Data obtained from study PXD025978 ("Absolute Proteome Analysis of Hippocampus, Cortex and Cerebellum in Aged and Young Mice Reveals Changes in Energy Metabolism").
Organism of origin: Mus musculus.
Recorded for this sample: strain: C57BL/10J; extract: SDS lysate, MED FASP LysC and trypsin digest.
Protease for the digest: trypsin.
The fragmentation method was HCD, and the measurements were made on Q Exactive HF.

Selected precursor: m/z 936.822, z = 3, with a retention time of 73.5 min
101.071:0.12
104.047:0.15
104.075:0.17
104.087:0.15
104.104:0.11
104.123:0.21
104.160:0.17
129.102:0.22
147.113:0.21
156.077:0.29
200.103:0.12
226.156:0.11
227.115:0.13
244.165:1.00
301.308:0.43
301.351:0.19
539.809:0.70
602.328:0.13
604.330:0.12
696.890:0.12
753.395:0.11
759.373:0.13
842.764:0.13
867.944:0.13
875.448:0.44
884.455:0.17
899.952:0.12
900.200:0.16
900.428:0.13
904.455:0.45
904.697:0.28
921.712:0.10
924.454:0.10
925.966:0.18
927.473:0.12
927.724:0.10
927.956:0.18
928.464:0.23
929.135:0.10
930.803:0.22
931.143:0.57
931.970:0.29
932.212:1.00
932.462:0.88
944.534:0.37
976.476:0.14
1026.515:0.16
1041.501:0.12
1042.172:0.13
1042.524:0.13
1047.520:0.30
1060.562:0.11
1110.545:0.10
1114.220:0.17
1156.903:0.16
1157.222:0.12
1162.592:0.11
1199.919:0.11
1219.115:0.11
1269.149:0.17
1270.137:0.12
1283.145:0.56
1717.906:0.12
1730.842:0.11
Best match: NRPNRLIVDEAINEDN(+0.98)SVVSLSQPK, probability 80%
Precursor neutral mass: 2807.444 Da
Fragment annotation: 101.071 = imm. Q, 129.102 = y1-H2O+, 147.113 = y1+, 226.156 = y2-H2O+, 244.165 = y2+, 539.809 = b9++, 604.330 = b10++, 875.448 = b15++, 924.454 = b16-NH3++, 931.143 = p-NH3+++, 944.534 = y9+, 976.476 = b17++, 1110.545 = b20-NH3++, 1219.115 = b22++, 1283.145 = b23++, 1730.842 = y16+